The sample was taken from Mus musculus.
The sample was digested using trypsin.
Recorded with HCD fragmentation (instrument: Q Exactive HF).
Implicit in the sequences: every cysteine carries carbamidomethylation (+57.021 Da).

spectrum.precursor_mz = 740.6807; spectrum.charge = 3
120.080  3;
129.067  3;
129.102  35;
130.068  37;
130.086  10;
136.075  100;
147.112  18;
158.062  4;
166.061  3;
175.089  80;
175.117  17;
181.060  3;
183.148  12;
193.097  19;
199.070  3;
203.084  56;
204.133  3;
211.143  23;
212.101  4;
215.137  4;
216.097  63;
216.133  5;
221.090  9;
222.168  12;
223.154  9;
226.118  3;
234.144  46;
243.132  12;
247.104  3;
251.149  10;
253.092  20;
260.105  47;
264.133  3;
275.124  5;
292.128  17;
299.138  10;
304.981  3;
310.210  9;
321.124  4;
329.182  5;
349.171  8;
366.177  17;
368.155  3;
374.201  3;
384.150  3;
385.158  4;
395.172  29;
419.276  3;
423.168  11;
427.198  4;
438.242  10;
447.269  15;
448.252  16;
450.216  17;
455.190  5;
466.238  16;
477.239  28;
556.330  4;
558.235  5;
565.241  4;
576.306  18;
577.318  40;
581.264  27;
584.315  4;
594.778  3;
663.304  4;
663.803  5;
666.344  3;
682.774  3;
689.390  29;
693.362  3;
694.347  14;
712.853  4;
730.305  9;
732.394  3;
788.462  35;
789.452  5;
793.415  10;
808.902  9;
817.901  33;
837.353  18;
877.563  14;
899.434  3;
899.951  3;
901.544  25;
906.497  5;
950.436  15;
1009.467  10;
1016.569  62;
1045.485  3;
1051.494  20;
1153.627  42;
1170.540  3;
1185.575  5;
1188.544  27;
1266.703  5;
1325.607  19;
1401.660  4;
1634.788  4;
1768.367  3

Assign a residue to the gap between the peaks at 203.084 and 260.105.
Difference 57.021, in line with glycine (G) (residue mass 57.021).

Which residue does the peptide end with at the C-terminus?
K (lysine).

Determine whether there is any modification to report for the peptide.
Nope.

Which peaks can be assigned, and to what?
147.112 -> y1, 234.144 -> y2, 349.171 -> y3, 175.089 -> y3^2+, 450.216 -> y4, 565.241 -> y5, 837.353 -> y8, 950.436 -> y9, 1051.494 -> y10, 1188.544 -> y11, 594.778 -> y11^2+, 1325.607 -> y12, 663.304 -> y12^2+, 1634.788 -> y15, 817.901 -> y15^2+, 899.434 -> y16^2+, 1009.467 -> y18^2+, 203.084 -> b2, 260.105 -> b3, 423.168 -> b4, 129.102 -> y1-H2O, 130.086 -> y1-NH3, 216.133 -> y2-H2O, 1170.540 -> y11-H2O, 808.902 -> y15-H2O^2+, 395.172 -> a4, 292.128 -> internal AGY, 310.210 -> internal PLV, 384.150 -> internal GYY, 447.269 -> internal PLVH, 455.190 -> internal AGYY, 136.075 -> imm. Y, 663.803 -> y12^2+ M+1

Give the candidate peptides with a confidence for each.
#1 MAGYYPLVHHTLGSQDTDSK, probability 99%
Likely interfering peptide: SQIHDIVLVGGSTR [z=2] - 175.117 -> y1, 216.097 -> b2, 329.182 -> b3, 466.238 -> b4, 477.239 -> y5, 576.306 -> y6, 581.264 -> b5, 689.390 -> y7, 694.347 -> b6, 788.462 -> y8, 793.415 -> b7, 901.544 -> y9, 906.497 -> b8, 1016.569 -> y10, 1153.627 -> y11, 1266.703 -> y12